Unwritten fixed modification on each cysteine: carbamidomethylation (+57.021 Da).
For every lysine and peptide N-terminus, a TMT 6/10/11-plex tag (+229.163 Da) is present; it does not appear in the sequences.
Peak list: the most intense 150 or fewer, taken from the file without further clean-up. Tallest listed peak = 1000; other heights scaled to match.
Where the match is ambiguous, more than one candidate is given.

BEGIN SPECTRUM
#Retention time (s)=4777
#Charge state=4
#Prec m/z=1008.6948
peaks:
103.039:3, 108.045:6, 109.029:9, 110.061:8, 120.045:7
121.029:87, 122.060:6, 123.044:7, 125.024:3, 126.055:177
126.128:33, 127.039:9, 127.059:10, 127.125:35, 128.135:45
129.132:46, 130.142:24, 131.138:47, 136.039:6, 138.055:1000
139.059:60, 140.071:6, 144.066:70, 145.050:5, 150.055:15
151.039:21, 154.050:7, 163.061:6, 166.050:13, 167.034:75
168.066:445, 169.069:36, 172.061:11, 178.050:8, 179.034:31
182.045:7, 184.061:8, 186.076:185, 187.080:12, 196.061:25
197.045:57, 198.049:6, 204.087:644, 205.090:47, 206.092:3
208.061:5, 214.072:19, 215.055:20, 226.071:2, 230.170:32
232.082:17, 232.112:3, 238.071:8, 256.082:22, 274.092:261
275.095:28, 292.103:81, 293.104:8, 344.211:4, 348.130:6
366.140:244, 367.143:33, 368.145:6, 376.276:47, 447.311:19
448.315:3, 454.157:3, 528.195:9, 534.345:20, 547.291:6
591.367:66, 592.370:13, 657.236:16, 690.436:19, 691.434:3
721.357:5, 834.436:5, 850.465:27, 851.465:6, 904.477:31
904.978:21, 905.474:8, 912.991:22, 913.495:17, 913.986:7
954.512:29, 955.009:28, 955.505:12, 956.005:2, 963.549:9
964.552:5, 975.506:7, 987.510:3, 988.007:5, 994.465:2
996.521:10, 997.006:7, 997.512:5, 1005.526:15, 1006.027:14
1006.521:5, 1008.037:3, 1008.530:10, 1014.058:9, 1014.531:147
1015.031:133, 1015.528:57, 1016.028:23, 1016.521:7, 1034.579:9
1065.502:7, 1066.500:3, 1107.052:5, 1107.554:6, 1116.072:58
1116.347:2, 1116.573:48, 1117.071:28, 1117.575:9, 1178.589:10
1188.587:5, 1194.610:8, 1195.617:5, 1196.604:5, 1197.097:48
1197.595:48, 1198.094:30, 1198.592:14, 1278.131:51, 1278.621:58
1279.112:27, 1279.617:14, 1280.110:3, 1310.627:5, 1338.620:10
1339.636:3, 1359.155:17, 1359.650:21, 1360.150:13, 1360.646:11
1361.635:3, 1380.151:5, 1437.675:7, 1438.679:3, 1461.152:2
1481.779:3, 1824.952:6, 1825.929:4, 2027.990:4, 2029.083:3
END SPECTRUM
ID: N(HexNAc4Hex5NeuAc2)SSLCALCVGSAK isolated at M+2
Confidence: 90%
Mods: an N-glycan of composition HexNAc4Hex5NeuAc2 on N1 | Molecular formula: C154[13C]8H271N25[15N]2O85S2 | Theoretical neutral mass: 4028.7364 Da | Explained intensity: 78% | Backbone bonds with an ion: 6 of 12 | Species: Felis catus | Order not shown by the fragments: N1-L7
Marked peaks:
m/z 126.128: reporter
m/z 127.125: reporter
m/z 128.135: reporter
m/z 129.132: reporter
m/z 130.142: reporter
m/z 131.138: reporter
m/z 138.055: HexNAc fragment
m/z 139.059: HexNAc fragment isotope
m/z 144.066: HexNAc fragment
m/z 168.066: HexNAc-2H2O
m/z 169.069: HexNAc-2H2O isotope
m/z 186.076: HexNAc-H2O
m/z 187.080: HexNAc-H2O isotope
m/z 204.087: HexNAc
m/z 205.090: HexNAc isotope
m/z 206.092: HexNAc 2nd isotope
m/z 230.170: tag ion
m/z 274.092: NeuAc-H2O
m/z 275.095: NeuAc-H2O isotope
m/z 292.103: NeuAc
m/z 293.104: NeuAc isotope
m/z 366.140: HexHexNAc
m/z 367.143: HexHexNAc isotope
m/z 368.145: HexHexNAc 2nd isotope
m/z 376.276: y1+
m/z 447.311: y2+
m/z 448.315: y2+ isotope
m/z 534.345: y3+
m/z 591.367: y4+
m/z 592.370: y4+ isotope
m/z 657.236: HexHexNAcNeuAc
m/z 690.436: y5+
m/z 691.434: y5+ isotope
m/z 850.465: y6+
m/z 851.465: y6+ isotope
m/z 912.991: Y0++
m/z 913.495: Y0++ isotope
m/z 1014.531: Y1++
m/z 1015.031: Y1++ isotope
m/z 1015.528: Y1++ 2nd isotope
m/z 1016.028: Y1++ 3rd isotope
m/z 1116.072: Y2++
m/z 1116.573: Y2++ isotope
m/z 1117.071: Y2++ 2nd isotope
m/z 1117.575: Y2++ 3rd isotope
m/z 1197.097: Y3++
m/z 1197.595: Y3++ isotope
m/z 1198.094: Y3++ 2nd isotope
m/z 1198.592: Y3++ 3rd isotope
m/z 1278.131: Y4++
m/z 1359.155: Y5++
m/z 1359.650: Y5++ isotope
m/z 1360.150: Y5++ 2nd isotope
m/z 1360.646: Y5++ 3rd isotope

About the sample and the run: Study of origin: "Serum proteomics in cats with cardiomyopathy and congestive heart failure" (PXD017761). The biological source of the sample is Felis catus. Conditions of this sample: material: serum. Protease: trypsin. Measured on Q Exactive.